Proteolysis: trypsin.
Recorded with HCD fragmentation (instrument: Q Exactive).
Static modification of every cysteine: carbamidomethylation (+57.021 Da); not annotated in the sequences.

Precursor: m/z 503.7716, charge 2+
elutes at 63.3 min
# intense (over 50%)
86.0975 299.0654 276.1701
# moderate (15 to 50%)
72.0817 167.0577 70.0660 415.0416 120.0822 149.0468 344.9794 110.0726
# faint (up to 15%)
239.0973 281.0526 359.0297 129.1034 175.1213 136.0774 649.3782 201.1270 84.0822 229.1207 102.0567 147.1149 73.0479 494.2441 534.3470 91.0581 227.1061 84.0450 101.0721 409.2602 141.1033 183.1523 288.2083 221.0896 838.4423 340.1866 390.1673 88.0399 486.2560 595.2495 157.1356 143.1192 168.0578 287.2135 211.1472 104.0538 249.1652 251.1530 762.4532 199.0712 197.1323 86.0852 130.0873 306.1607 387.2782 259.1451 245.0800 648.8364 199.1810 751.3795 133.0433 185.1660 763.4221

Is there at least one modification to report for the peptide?
No modification to report.

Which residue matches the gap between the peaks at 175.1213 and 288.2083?
The match is leucine or isoleucine (L/I): gap 113.0870, residue mass 113.0841.

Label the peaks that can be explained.
175.1213 = y1 +R, 288.2083 = y2 +L, 387.2782 = y3 +V, 534.3470 = y4 +F, 649.3782 = y5 +D, 762.4532 = y6 +L, 245.0800 = b2 +ED, 102.0567 = a1, 72.0817 = immonium V, 84.0450 = immonium E-H2O, 86.0975 = immonium L/I, 88.0399 = immonium D, 120.0822 = immonium F

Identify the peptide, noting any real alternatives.
EDLDFVLR
Chance of being right: 98%
Could also be: none found

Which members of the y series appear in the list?
y1, y2, y3, y4, y5 and y6.

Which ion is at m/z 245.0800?
m/z 245.0800 is labelled b2, which refers to the first 2 residues (ED), charge 1+.